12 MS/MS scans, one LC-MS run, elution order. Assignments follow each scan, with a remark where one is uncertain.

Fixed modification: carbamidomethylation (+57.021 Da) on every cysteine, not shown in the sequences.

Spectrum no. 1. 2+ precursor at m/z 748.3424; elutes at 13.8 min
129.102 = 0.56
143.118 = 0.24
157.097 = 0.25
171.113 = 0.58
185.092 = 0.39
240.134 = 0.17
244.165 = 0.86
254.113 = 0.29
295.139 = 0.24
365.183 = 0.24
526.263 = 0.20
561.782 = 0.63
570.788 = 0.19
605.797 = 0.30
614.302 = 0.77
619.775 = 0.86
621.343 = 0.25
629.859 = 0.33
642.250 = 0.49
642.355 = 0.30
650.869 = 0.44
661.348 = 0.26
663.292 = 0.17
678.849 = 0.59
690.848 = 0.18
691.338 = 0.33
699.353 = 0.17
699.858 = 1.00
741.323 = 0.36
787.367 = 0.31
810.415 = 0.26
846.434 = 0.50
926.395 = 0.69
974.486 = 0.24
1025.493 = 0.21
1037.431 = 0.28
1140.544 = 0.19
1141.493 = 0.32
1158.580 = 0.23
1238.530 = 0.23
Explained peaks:
y1-H2O 129.102
a2 143.118
int(VG) 157.097
b2 171.113
int(SP) 185.092
b3-H2O 240.134
y2 244.165
y12-H3PO4²⁺ 570.788
y13-H3PO4²⁺ 614.302
y12²⁺ 619.775
y6 642.250
y13²⁺ 663.292
precursor-H3PO4²⁺ 699.353
y7 741.323
y9 926.395
y10-NH3 1037.431
y11 1141.493
y12 1238.530
Peptide: VASPSQGQVGSSS[Phospho]PK
Conf.: 75%
Lower-ranked matches: VASPSQGQVGSS[Phospho]SPK (confidence 10%); VASPSQGQVGS[Phospho]SSPK (confidence 10%)
The peaks do not settle the modification site.
Precursor neutral mass: 1494.670 Da

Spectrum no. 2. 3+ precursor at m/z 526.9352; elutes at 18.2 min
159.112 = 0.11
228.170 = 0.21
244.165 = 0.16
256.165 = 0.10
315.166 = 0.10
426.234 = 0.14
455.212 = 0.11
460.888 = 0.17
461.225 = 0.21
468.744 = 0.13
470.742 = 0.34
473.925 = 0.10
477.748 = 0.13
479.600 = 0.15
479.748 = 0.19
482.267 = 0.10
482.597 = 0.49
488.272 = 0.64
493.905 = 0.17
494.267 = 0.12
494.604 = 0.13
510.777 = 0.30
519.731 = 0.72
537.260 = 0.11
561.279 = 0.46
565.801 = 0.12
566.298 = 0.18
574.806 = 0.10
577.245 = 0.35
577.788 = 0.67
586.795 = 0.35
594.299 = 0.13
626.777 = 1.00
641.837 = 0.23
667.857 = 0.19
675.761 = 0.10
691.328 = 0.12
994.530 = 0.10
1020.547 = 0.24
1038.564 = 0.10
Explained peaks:
y2 244.165
b4-NH3 426.234
precursor-H3PO4³⁺ 494.267
precursor-H3PO4³⁺ 13C 494.604
b12-H3PO4²⁺ 667.857
y9-H3PO4 1038.564
Peptide: KSVQPTS[Phospho]EERIPK
Conf.: 60%
Lower-ranked matches: KSVQPT[Phospho]SEERIPK (confidence 20%); KS[Phospho]VQPTSEERIPK (confidence 10%)
The peaks do not settle the modification site.
Precursor neutral mass: 1577.784 Da

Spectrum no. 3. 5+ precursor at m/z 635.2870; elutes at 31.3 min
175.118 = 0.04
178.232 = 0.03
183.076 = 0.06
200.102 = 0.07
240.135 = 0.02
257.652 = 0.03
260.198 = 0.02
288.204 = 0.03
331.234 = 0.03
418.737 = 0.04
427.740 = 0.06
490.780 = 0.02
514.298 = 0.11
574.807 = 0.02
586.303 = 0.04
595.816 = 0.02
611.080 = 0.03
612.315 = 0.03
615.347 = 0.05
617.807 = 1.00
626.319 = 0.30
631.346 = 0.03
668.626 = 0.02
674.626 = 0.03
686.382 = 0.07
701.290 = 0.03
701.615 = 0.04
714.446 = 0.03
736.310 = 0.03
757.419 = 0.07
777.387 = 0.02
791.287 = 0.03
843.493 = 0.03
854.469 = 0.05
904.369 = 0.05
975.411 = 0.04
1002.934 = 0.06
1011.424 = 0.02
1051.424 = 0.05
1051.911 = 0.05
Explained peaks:
y1 175.118
b2-NH3 183.076
b2 200.102
int(PAA) 240.135
y4²⁺ 257.652
y2 288.204
y8-H2O²⁺ 418.737
y8²⁺ 427.740
y4 514.298
y5 615.347
y6 686.382
y7 757.419
y8 854.469
Peptide: AQPSDNAPEKGNKSPS[Phospho]PPPDGS[Phospho]PAATPEIR
Conf.: 30%
Lower-ranked matches: AQPSDNAPEKGNKS[Phospho]PSPPPDGS[Phospho]PAATPEIR (confidence 30%); AQPS[Phospho]DNAPEKGNKSPSPPPDGS[Phospho]PAATPEIR (confidence 15%); AQPSDNAPEKGNKS[Phospho]PS[Phospho]PPPDGSPAATPEIR (confidence 10%)
The peaks do not settle the modification site.
Precursor neutral mass: 3171.399 Da

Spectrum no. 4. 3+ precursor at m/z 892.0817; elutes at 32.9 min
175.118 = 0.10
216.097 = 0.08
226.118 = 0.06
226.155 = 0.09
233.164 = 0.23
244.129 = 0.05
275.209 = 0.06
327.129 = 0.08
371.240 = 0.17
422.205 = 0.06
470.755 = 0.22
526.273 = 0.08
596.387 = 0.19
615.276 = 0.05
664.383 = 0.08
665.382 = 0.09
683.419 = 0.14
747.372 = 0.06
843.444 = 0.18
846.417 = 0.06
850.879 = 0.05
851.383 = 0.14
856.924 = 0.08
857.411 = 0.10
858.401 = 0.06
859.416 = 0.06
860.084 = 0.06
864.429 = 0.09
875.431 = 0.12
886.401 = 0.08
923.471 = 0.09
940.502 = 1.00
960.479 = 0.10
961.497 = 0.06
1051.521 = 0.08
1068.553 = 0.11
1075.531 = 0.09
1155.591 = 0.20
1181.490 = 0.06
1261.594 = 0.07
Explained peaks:
y1 175.118
int(SQ) 216.097
int(QP) 226.118
int(PK) 226.155
b4-H2O 327.129
y3 371.240
y8²⁺ 470.755
y9-NH3²⁺ 526.273
y5 596.387
y6 683.419
y7 843.444
y16²⁺ 856.924
precursor-H3PO4³⁺ 859.416
precursor-NH3³⁺ 886.401
y8-NH3 923.471
y8 940.502
y9 1068.553
y10 1155.591
Peptide: EGASLLSHS[Phospho]PGTSSQSQPCSPKPVR
Conf.: 40%
Lower-ranked matches: EGAS[Phospho]LLSHSPGTSSQSQPCSPKPVR (confidence 25%); EGASLLS[Phospho]HSPGTSSQSQPCSPKPVR (confidence 20%)
The peaks do not settle the modification site.
Precursor neutral mass: 2673.223 Da

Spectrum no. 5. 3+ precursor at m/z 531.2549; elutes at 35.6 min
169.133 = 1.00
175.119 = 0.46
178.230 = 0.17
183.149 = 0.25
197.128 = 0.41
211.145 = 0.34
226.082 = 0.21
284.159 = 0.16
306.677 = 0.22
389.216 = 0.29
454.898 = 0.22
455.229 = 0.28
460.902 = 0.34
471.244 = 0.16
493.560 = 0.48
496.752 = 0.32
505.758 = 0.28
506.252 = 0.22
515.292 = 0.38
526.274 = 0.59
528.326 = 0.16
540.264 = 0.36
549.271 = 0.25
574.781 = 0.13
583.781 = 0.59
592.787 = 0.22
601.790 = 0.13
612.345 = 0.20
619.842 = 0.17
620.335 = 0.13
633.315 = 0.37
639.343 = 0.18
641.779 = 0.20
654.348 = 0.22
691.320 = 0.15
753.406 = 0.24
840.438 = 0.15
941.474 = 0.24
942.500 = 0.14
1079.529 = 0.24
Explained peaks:
y1 175.119
a2 183.149
b2 211.145
int(PVS) 284.159
y3 389.216
y8²⁺ 471.244
y13³⁺ 493.560
y9-H3PO4²⁺ 505.758
y4 526.274
y10-H3PO4²⁺ 549.271
y11-H3PO4²⁺ 592.787
y11²⁺ 641.779
b7-H3PO4 654.348
y12²⁺ 691.320
y6 753.406
y7 840.438
y8 941.474
Peptide: LPVSSS[Phospho]TSNLHVDR
Conf.: 85%
Lower-ranked matches: LPVSS[Phospho]STSNLHVDR (confidence 10%)
The peaks do not settle the modification site.
Modifications: phosphorylation on S6 | Formula: C63H107N20O26P | Calculated mass: 1590.7403 Da | Precursor mass error: +1.6 ppm | Intensity explained: 42% | Precursor neutral mass: 1590.743 Da | Order not fixed by the main ion series: S4-S6, N9-L10, V12-D13

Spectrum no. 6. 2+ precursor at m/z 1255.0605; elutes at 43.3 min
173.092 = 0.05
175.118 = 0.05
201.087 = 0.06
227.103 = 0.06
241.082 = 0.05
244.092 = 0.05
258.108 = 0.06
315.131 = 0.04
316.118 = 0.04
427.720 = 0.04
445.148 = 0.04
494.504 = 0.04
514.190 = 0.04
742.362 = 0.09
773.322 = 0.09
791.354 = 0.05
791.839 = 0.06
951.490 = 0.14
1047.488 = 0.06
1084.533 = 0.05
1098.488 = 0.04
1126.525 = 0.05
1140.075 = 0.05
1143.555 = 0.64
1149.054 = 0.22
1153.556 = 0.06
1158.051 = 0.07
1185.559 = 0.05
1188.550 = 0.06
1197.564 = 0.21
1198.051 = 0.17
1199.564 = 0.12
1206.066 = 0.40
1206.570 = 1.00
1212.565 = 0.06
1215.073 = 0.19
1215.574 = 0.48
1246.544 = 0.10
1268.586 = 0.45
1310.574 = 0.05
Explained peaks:
int(AT) 173.092
y1 175.118
b3 244.092
b4 315.131
b9 742.362
y14²⁺ 791.354
b12 1084.533
y11-NH3 1126.525
y11 1143.555
y24-H2O²⁺ 1188.550
y24²⁺ 1197.564
b13 1199.564
precursor-H3PO4²⁺ 1206.066
precursor-H3PO4²⁺ 13C 1206.570
y12-H3PO4 1212.565
precursor-NH3²⁺ 1246.544
b14-H3PO4 1268.586
y12 1310.574
Peptide: DGAAVAAVSADRDS[Phospho]PPCAGLNATSR
Conf.: 90%
Lower-ranked matches: nothing close
Modifications: phosphorylation on S14 | Formula: C97H162N33O41PS | Calculated mass: 2508.1064 Da | Precursor mass error: +0.0 ppm | Intensity explained: 62% | Precursor neutral mass: 2508.106 Da | Order not fixed by the main ion series: G2-A3, V5-S9, A10-D11, P15-S24

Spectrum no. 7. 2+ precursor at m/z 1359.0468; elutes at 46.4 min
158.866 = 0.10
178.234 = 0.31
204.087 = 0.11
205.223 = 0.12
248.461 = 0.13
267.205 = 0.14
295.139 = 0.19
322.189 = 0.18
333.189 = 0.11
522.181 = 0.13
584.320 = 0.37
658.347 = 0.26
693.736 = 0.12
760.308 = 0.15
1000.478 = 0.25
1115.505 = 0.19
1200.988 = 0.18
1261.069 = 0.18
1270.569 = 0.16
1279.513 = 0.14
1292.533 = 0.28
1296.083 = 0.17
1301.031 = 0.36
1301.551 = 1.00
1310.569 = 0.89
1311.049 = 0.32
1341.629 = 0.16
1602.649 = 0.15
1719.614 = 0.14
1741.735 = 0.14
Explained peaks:
b3-H3PO4 295.139
y2 322.189
y4 584.320
y8 1000.478
y9 1115.505
Peptide: S[Phospho]PQGSSESTSSDKEDDEATDYVFR
Conf.: 30%
Lower-ranked matches: SPQGSSESTSS[Phospho]DKEDDEATDYVFR (confidence 5%); SPQGSSESTS[Phospho]SDKEDDEATDYVFR (confidence 5%)
The peaks do not settle the modification site.
Precursor neutral mass: 2716.079 Da

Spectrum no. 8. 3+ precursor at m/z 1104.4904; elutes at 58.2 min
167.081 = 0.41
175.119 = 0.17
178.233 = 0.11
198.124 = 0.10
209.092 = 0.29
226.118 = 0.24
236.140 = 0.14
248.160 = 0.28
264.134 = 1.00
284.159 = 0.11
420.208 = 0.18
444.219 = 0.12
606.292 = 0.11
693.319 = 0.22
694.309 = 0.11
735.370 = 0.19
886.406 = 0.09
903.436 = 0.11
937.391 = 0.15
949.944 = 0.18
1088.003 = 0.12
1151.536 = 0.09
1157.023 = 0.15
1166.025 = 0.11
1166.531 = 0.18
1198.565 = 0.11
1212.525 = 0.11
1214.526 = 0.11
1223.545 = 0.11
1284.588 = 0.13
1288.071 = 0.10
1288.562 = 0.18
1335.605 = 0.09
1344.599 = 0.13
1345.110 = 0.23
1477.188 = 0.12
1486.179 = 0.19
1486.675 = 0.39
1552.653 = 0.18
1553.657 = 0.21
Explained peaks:
y1 175.119
b2-NH3 226.118
int(PSV) 284.159
y4 444.219
y13²⁺ 735.370
y18²⁺ 949.944
y20²⁺ 1088.003
y22-H3PO4²⁺ 1166.025
y22-H3PO4²⁺ 13C 1166.531
y11-H2O 1198.565
y23-H3PO4²⁺ 1223.545
y24-H3PO4²⁺ 1288.071
y24-H3PO4²⁺ 13C 1288.562
y25-H3PO4²⁺ 1344.599
y25-H3PO4²⁺ 13C 1345.110
y28-H3PO4²⁺ 1486.179
y28-H3PO4²⁺ 13C 1486.675
Peptide: NKPSVLEDSS[Phospho]FEGAEGDRPEVTESINPGDR
Conf.: 55%
Lower-ranked matches: NKPSVLEDS[Phospho]SFEGAEGDRPEVTESINPGDR (confidence 35%)
The peaks do not settle the modification site.
Precursor neutral mass: 3310.449 Da

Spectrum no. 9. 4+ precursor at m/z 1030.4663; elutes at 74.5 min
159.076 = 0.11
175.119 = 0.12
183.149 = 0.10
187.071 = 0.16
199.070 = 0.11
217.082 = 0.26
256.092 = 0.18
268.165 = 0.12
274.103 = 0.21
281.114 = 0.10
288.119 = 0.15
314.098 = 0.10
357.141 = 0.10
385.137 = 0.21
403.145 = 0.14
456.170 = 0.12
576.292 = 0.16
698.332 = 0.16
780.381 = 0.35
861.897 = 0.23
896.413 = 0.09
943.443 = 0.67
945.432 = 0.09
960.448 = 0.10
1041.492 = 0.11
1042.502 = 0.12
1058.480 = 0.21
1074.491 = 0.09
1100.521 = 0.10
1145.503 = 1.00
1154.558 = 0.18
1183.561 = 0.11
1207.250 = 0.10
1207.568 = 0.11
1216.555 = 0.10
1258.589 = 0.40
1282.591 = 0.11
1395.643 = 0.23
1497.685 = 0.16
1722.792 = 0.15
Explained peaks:
a2 159.076
y1 175.119
b2 187.071
int(SE-H2O) 199.070
int(SE) 217.082
b3-H2O 256.092
int(GPL) 268.165
b3 274.103
int(SEA) 288.119
b4-H2O 385.137
b4 403.145
b5-H2O 456.170
y6 576.292
y13²⁺ 698.332
y8 780.381
y16²⁺ 861.897
y17-H3PO4²⁺ 896.413
y9 943.443
y10 1058.480
y20-H3PO4²⁺ 1074.491
y11 1145.503
y12 1258.589
y36³⁺ 1282.591
y13 1395.643
y16 1722.792
Peptide: ADSEASSGPLLDDKASSKNDLQS[Phospho]PTEHISDYGFGGVMGR
Conf.: 85%
Lower-ranked matches: nothing close
Modifications: phosphorylation on S23 | Formula: C169H265N48O68PS | Calculated mass: 4117.8212 Da | Precursor mass error: +3.6 ppm | Intensity explained: 77% | Precursor neutral mass: 4117.836 Da | Order not fixed by the main ion series: A1-D2, A5-S23, P24-E26, G32-F33, G34-G38

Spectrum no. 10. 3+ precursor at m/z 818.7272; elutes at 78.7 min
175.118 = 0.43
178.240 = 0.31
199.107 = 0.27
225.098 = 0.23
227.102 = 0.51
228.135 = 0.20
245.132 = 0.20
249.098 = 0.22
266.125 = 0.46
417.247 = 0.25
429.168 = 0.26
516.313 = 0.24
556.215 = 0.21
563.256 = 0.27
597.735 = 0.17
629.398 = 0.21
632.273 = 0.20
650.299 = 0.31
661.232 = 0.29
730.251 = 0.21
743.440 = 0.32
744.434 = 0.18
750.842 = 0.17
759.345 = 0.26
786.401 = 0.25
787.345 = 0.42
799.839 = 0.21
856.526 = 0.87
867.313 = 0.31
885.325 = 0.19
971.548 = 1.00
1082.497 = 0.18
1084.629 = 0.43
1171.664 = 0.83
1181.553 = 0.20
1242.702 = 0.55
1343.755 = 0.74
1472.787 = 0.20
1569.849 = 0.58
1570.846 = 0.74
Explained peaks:
y1 175.118
int(PE-CO) 199.107
int(SH) 225.098
int(PE) 227.102
int(LN) 228.135
b2-NH3 249.098
b2 266.125
y3 417.247
y4 516.313
b9²⁺ 556.215
b5-H3PO4 563.256
b10-H2O²⁺ 597.735
y5 629.398
b5 661.232
b6-H2O 730.251
y6 743.440
b14-H3PO4²⁺ 750.842
b7-H3PO4 787.345
y7 856.526
b7-H2O 867.313
b7 885.325
y8 971.548
y9 1084.629
y10 1171.664
y11 1242.702
y12 1343.755
y13 1472.787
y14 1569.849
y14 13C 1570.846
Peptide: HQS[Phospho]LDSHPETASIDLNLVLER
Conf.: 98%
Lower-ranked matches: nothing close
Modifications: phosphorylation on S3 | Formula: C101H165N30O39P | Calculated mass: 2453.1588 Da | Precursor mass error: +0.4 ppm | Intensity explained: 82% | Precursor neutral mass: 2453.160 Da | Order not fixed by the main ion series: H1-Q2, S3-D5, S6-H7, L19-E20

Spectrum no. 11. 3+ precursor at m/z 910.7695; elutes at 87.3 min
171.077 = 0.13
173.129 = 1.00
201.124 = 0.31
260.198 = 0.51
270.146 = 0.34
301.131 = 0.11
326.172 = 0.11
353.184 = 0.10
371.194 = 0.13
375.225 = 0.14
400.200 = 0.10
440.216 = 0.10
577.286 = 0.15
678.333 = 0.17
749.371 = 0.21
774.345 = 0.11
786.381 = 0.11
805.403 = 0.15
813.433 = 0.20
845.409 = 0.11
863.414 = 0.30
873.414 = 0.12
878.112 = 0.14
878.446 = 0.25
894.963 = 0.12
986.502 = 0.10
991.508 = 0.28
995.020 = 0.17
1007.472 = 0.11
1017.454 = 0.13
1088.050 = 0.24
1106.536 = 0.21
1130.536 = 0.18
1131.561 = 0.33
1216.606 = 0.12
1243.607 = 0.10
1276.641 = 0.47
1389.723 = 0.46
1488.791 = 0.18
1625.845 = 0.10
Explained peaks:
a2 173.129
b2 201.124
y2 260.198
b3-H3PO4 270.146
int(YH) 301.131
b4-H3PO4 371.194
y3 375.225
int(YHV) 400.200
y5 577.286
y6 678.333
y7 749.371
y15²⁺ 813.433
y8-H2O 845.409
y8 863.414
precursor-H3PO4³⁺ 878.112
precursor-H3PO4³⁺ 13C 878.446
y16²⁺ 894.963
y18-NH3²⁺ 986.502
y9 991.508
y18²⁺ 995.020
b10-H3PO4 1007.472
y20²⁺ 1088.050
y10 1106.536
y21²⁺ 1131.561
y23-H3PO4²⁺ 1216.606
b12-H3PO4 1243.607
y12 1276.641
y13 1389.723
y14 1488.791
y15 1625.845
Peptide: SLS[Phospho]TSGESLYHVLGLDKNATSDDIK
Conf.: 80%
Lower-ranked matches: SLST[Phospho]SGESLYHVLGLDKNATSDDIK (confidence 10%); SLSTS[Phospho]GESLYHVLGLDKNATSDDIK (confidence 5%)
The peaks do not settle the modification site.
Precursor neutral mass: 2729.287 Da

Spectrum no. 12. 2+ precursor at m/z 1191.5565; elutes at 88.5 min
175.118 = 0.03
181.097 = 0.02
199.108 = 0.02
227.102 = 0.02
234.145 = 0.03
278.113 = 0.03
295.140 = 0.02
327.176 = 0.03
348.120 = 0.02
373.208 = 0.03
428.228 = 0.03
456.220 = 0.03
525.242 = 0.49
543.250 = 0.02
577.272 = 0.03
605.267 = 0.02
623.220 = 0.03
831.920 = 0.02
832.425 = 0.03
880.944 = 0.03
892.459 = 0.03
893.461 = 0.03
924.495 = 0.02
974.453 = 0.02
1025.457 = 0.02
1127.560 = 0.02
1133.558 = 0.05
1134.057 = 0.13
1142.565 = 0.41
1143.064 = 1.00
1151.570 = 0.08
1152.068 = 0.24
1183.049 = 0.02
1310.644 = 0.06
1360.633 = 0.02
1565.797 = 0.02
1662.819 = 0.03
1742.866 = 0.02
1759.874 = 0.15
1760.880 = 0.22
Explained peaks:
y1 175.118
b3 327.176
a4 428.228
b4 456.220
b5-H3PO4 525.242
b5 623.220
y16²⁺ 831.920
y16²⁺ 13C 832.425
y8 924.495
b10-H3PO4 974.453
precursor-H3PO4²⁺ 1142.565
precursor-H3PO4²⁺ 13C 1143.064
precursor-NH3²⁺ 1183.049
y12 1310.644
b14-H3PO4 1360.633
y15 1565.797
y16 1662.819
y17-NH3 1742.866
y17 1759.874
y17 13C 1760.880
Peptide: [Acetyl]-AGRES[Phospho]PPPSAPSMAPISFGFTR
Conf.: 90%
Lower-ranked matches: nothing close
Modifications: acetylation on the N-terminus and phosphorylation on S5 | Formula: C102H157N28O34PS | Calculated mass: 2381.0875 Da | Precursor mass error: +4.6 ppm | Intensity explained: 75% | Precursor neutral mass: 2381.098 Da | Order not fixed by the main ion series: A1-R3, P8-A10, P11-A14, P15-T21

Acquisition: The sample was prepared from Mus musculus. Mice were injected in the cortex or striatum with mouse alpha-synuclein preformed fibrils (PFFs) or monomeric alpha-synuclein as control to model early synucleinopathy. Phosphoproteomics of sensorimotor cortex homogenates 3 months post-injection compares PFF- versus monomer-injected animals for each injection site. Sample conditions: strain: C57; material: sensorimotor cortex homogenate; treatment: alpha-synuclein preformed fibrils; time: 3 months post-injection; extract: phosphopeptide enrichment (PolyMAC). Enzyme: trypsin. Mass spectrometer: Orbitrap Fusion Lumos. Fragmentation method: HCD.